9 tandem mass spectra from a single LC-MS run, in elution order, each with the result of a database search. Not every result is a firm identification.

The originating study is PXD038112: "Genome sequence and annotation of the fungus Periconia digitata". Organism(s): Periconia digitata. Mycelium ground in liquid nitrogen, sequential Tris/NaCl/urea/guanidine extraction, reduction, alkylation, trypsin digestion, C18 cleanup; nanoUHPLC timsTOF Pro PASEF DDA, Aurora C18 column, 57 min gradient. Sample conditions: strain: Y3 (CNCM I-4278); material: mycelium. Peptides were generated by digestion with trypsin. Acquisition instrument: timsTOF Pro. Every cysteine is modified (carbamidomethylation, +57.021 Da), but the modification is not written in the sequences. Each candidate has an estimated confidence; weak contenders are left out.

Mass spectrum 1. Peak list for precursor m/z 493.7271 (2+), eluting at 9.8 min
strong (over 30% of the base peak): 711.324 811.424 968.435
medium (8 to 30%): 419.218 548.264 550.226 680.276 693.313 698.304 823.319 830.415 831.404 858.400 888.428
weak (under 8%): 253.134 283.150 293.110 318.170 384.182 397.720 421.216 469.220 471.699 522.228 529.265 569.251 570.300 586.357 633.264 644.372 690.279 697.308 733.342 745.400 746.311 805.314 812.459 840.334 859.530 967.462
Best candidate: QFYETGNK 0.90
Ion assignments: 711.32 = y6 | 548.26 = y5 | 419.22 = y4 | 823.32 = b7-NH3 | 550.23 = b4-H2O | 858.40 = y7 | 693.31 = y6-H2O

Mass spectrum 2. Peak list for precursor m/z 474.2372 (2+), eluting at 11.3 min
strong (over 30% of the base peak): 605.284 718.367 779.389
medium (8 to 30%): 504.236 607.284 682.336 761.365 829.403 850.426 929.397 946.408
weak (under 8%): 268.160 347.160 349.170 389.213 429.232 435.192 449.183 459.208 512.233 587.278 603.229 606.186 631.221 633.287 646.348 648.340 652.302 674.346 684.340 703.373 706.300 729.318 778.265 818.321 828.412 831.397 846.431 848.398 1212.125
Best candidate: TQITDVDR 0.95
Ion assignments: 718.37 = y6 | 605.28 = y5 | 504.24 = y4 | 829.40 = y7-NH3 | 846.43 = y7 | 587.28 = y5-H2O | 429.23 = int ITDV | 828.41 = y7-H2O | 389.21 = y3

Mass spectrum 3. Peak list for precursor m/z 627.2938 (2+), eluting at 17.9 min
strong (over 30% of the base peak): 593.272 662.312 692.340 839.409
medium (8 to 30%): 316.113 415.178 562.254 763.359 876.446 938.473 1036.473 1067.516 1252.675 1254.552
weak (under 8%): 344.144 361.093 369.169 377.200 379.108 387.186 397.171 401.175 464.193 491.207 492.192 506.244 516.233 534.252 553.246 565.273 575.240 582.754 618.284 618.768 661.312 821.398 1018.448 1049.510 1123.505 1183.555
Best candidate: none found

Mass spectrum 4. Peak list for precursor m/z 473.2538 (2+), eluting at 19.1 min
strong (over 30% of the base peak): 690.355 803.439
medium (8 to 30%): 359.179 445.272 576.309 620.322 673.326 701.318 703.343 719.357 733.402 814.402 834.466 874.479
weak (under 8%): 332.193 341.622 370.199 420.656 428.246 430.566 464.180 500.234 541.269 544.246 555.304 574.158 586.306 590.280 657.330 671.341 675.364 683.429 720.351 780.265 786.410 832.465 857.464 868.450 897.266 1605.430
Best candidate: AALNMLNAK 0.99
Ion assignments: 690.36 = y6 | 803.44 = y7 | 576.31 = y5 | 673.33 = y6-NH3 | 874.48 = y8 | 445.27 = y4 | 428.25 = y4-NH3 | 786.41 = y7-NH3 | 332.19 = y3 | 370.20 = b4 | 857.46 = y8-NH3

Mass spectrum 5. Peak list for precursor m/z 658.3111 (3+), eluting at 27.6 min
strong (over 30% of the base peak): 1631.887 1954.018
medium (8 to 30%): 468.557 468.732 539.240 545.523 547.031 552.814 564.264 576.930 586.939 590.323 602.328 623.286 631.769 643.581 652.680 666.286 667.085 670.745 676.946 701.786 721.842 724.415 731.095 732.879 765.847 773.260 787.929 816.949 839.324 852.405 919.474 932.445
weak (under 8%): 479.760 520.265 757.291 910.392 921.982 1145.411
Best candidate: unassigned

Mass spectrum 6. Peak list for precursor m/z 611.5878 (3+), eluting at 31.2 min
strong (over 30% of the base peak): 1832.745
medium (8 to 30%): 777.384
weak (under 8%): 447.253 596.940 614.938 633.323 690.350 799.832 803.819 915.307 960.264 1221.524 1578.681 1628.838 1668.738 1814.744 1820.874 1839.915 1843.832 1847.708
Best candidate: not identified

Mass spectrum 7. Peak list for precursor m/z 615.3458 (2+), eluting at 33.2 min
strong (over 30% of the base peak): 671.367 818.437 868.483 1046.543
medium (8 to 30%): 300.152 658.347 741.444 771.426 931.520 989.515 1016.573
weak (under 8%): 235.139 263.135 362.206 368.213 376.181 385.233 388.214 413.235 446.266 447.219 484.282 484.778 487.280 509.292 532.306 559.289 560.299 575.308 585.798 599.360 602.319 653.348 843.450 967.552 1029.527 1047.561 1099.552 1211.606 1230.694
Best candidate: none found

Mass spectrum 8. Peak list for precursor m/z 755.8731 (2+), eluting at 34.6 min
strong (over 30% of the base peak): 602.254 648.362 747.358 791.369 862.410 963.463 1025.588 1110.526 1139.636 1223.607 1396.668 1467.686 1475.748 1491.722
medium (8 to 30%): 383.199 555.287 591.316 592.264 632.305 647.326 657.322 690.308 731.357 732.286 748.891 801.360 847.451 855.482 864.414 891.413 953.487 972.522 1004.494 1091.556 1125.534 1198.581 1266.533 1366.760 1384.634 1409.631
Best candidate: SFAWVSGLDRMLE 0.25
Ion assignments: 963.46 = b9 | 747.36 = precursor-NH3++

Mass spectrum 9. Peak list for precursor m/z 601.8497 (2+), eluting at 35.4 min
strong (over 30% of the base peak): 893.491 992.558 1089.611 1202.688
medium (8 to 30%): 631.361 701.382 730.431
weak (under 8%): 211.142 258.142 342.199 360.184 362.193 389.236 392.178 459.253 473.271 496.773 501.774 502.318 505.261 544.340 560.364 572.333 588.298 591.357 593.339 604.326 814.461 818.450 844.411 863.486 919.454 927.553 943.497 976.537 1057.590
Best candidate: LSSVVTNLLEK 0.25
Ion assignments: 1089.61 = y10 | 1202.69 = precursor | 701.38 = b7 | 814.46 = b8 | 502.32 = y4 | 389.24 = y3 | 927.55 = b9 | 258.14 = y2-H2O | 593.34 = precursor-NH3++